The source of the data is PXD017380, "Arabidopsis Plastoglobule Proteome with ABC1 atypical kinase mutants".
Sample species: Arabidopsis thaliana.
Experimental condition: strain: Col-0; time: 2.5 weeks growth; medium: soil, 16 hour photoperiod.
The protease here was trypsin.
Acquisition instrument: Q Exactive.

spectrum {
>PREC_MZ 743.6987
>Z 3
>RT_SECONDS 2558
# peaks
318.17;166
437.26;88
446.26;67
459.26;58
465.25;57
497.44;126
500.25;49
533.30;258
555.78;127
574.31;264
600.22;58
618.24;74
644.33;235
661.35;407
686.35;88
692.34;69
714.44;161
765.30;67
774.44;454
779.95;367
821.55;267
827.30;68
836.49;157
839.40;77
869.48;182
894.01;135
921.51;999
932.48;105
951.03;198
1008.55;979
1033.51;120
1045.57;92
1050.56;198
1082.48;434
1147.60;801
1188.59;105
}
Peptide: FGIFSGTEENPEFIQSVEAK
Match confidence: 90%
Alternatives: none
Calculated monoisotopic mass: 2228.0637 Da; Mass error: +4.7 ppm; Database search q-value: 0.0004; Source protein: Rhodanese-like domain-containing protein 14, chloroplastic (At4g27700, Q94A65); Precursor neutral mass: 2228.074 Da; Order taken from the database: F1-F4, S5-E8, E9-N10, V17-K20
Matched peaks:
437.26,a_4
446.26,y_4
465.25,b_4
533.30,y_5
574.31,y_10 2+
644.33,y_6-NH3
661.35,y_6
692.34,b_7-H2O
774.44,y_7
839.40,b_8
921.51,y_8
1050.56,y_9
1082.48,b_10
1147.60,y_10